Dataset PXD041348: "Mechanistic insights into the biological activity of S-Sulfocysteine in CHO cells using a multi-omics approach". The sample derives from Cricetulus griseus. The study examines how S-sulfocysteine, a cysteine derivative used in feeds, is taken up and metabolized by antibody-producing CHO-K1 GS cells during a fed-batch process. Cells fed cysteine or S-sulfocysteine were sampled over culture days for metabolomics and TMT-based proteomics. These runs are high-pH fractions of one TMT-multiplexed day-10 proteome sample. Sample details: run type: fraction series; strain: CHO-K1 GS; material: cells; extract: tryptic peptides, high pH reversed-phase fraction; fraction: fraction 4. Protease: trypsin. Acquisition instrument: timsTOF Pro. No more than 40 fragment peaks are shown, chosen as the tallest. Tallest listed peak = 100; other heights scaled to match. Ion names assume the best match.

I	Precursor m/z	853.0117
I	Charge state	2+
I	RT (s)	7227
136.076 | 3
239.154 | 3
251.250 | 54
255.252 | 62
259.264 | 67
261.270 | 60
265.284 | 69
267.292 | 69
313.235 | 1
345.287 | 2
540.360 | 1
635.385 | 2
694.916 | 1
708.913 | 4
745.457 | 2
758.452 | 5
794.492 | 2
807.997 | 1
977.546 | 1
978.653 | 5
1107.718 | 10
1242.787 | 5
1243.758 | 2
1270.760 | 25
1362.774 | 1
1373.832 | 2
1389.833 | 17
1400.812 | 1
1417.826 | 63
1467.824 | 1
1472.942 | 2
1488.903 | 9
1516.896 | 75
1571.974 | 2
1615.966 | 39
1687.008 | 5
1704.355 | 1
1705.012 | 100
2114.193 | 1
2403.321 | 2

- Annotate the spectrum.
  978.653 → b(3) +(tmtpro)-LK(tmtpro)Q
1270.760 → b(5) +EY
1417.826 → b(6) +F
1516.896 → b(7) +V
1615.966 → b(8) +V
1400.812 → b(6)-NH3
1389.833 → a(6)
1488.903 → a(7)
1705.012 → prec
136.076 → immonium Y

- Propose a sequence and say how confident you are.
  (tmtpro)-LK(tmtpro)QEYFVVA
Assignment confidence: 98%
Other candidates: none found